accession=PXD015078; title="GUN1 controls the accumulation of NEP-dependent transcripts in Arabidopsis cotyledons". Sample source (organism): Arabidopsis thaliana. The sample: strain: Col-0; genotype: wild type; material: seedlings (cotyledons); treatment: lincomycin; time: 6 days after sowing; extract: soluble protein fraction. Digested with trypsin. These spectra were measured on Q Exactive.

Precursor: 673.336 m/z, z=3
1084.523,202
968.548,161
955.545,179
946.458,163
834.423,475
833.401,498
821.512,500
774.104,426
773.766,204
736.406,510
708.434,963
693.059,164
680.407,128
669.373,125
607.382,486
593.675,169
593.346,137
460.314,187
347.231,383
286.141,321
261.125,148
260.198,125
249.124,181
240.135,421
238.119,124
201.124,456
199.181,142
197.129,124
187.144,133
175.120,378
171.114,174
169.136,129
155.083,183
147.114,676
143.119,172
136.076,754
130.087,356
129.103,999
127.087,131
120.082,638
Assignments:
120.082 → F immonium
129.103 → y1-H2O+
130.087 → y1-NH3+
147.114 → y1+
240.135 → b2-H2O+
260.198 → y2+
347.231 → y3+
460.314 → y4+
607.382 → y5+
708.434 → y6+
821.512 → y7+
968.548 → y8+
Top candidate: EKVNDM[Oxidation]TSEM[Oxidation]ITFLSIK [high]
Monoisotopic mass: 2016.9748 Da | Backbone bonds with an ion: 8 of 16 | Precursor neutral mass: 2016.986 Da